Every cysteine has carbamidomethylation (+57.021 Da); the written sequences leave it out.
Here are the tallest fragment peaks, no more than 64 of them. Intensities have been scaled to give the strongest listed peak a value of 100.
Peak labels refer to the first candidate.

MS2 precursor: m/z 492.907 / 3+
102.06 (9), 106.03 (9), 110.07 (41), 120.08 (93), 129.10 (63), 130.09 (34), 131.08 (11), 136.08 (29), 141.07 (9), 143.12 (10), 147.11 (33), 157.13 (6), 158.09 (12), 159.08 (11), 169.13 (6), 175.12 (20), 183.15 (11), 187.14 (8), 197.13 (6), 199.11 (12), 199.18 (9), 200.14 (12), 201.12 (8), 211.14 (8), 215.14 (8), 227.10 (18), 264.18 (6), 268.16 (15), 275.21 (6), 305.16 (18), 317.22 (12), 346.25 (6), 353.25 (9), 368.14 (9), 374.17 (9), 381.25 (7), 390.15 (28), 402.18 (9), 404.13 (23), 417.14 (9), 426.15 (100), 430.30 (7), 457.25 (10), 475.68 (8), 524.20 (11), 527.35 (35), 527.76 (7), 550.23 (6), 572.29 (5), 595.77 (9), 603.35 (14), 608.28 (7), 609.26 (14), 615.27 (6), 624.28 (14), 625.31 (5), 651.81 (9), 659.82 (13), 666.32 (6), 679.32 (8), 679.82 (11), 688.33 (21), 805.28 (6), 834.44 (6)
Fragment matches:
ion	m/z
y1	147.11
y3	317.22
y4	430.30
y5	527.35
y5 2+	264.18
y9 2+	527.76
y11 2+	659.82
y12 2+	688.33
b2	159.08
y1-H2O	129.10
y1-NH3	130.09
y12-H2O 2+	679.32
y12-NH3 2+	679.82
b2-H2O	141.07
a2	131.08
internal PLG	268.16
internal PLGL	381.25
immonium F	120.08
immonium Y	136.08
Proposed peptides: {"TGTYFQDVPLGLK and a calcium ion in place of two protons (+37.947 Da), position not fixed by the fragments": 0.90}
Precursor neutral mass: 1475.699 Da

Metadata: The sample material stems from Moorella thermoacetica ATCC 39073. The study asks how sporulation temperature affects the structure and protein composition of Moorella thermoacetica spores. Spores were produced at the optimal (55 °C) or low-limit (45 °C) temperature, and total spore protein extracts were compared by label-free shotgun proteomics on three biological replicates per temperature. Sample details: strain: ATCC 39073; material: spores; treatment: sporulation at 55 °C; medium: meat liver agar; extract: total spore protein extract. The enzyme used for digestion was trypsin. Setup: Exactive Plus, HCD.